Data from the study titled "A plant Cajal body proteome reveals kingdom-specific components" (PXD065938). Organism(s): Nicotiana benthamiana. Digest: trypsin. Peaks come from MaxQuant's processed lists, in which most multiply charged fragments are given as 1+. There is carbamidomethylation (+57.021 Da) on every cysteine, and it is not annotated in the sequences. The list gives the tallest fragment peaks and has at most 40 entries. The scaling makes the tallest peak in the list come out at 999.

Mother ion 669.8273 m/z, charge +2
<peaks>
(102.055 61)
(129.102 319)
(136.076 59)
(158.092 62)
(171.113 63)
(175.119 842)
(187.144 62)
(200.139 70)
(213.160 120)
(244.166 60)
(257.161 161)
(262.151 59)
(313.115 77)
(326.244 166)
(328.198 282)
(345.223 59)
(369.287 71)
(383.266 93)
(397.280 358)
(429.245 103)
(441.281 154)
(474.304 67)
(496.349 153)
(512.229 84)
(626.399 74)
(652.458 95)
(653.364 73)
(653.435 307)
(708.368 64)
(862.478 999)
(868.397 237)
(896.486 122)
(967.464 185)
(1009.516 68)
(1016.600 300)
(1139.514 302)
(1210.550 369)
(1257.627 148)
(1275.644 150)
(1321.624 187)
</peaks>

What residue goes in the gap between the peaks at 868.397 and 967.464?
A residue mass of 99.068, that of valine (V), matches the observed gap of 99.067.

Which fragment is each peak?
Imm-E: 102.055
y1-NH3: 158.092
y1: 175.119
b2: 200.139
b3: 257.161
y2: 262.151
y6: 708.368
y7: 868.397
y8: 967.464
y10: 1139.514
y11: 1210.550

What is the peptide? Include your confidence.
KAGDVCFAEVSR - 99%

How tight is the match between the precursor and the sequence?
+0.2 ppm, based on a calculated m/z of 669.8272.